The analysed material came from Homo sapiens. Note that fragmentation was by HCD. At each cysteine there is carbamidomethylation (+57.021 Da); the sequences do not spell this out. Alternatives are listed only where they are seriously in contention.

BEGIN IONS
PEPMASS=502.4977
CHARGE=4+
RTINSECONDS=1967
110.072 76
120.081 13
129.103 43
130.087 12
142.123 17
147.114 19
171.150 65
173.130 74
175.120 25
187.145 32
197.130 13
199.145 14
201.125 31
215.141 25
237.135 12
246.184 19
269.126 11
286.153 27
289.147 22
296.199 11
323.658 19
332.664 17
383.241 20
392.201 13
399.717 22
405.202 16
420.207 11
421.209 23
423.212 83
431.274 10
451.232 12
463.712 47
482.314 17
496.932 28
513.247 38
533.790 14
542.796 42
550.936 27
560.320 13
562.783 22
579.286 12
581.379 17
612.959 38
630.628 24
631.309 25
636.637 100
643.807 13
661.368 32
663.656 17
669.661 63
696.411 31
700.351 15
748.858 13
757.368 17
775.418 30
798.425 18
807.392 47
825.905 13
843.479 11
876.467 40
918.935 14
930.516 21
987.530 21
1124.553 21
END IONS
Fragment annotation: y1+ 175.120 | y3+ 431.274 | y4+ 560.320 | y5+ 661.368 | y6+ 798.425 | y6++ 399.717 | y9++ 579.286 | y10++ 643.807 | y11++ 700.351 | y12++ 757.368 | y13++ 825.905 | y13+++ 550.936 | y15++ 918.935 | y15+++ 612.959 | y16+++ 636.637 | y12-NH3++ 748.858 | p+++ 669.661 | immonium H 110.072
Candidates, best first:
  VAGEHNIEETEHTEQKR [99%]
Formula: C82H131N27O32 | Calculated monoisotopic mass: 2005.9453 Da | Precursor mass error: +8.1 ppm | Intensity explained: 30% | Cleavages seen: 12 of 16 | From protein: Coagulation factor IX (F9, P00740) | Protein's organism: Homo sapiens | Order not fixed by the main ion series: G3-E4, E9-E11, Q15-K16